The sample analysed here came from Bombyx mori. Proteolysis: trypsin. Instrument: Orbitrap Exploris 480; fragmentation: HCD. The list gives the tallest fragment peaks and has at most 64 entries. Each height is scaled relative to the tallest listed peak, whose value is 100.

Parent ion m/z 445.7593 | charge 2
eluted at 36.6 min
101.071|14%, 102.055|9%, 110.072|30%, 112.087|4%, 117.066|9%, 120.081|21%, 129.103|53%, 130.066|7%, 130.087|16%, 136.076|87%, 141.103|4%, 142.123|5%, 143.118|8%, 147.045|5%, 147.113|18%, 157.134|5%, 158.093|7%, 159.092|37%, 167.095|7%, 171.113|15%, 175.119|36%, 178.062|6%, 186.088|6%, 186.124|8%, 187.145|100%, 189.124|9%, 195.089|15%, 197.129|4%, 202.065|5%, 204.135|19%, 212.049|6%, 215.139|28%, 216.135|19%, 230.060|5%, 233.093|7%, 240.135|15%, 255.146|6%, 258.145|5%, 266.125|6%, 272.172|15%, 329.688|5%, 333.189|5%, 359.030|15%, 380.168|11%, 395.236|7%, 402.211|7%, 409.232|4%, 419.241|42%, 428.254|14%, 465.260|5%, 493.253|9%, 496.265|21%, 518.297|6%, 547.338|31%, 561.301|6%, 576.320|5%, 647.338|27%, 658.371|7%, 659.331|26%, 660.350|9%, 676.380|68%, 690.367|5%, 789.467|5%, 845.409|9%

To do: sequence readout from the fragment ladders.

The precursor, m/z 445.7593 with charge state 2+, has neutral mass 889.504 Da.

The y series is read from the C-terminus and starts from water plus a proton (19.018):
y1 175.119: +156.101 = R
y3 419.241: +244.122 = a gap that fits F + P, or L/I + M (order open)
y4 547.338: +128.097 = K
y5 676.380: +129.042 = E
y6 789.467: +113.087 = L/I
The last y ion falls 101.04 short of MH+, which corresponds to T

Sequence with mass gaps: TLEK[gap 244.122]R. L = Leu or Ile.

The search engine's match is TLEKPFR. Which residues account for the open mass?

Gap 244.122 -> PF (244.121)
Peptide mass: 889.502 Da (calculated).

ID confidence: high, 98%
Fragment assignments: 175.119 y1, 419.241 y3, 547.338 y4, 676.380 y5, 789.467 y6, 395.236 y6(2+), 215.139 b2, 158.093 y1-NH3, 402.211 y3-NH3, 658.371 y5-H2O, 329.688 y5-H2O(2+), 197.129 b2-H2O, 187.145 a2, 102.055 imm. E, 112.087 imm. R-NH3, 120.081 imm. F
Further peaks fit a co-eluting peptide: GHANIWYSHPR (3+, m/z 446.56): 195.089 b2, 266.125 b3, 272.172 y2, 380.168 b4, 409.232 y3, 493.253 b5, 496.265 y4, 659.331 y5, 845.409 y6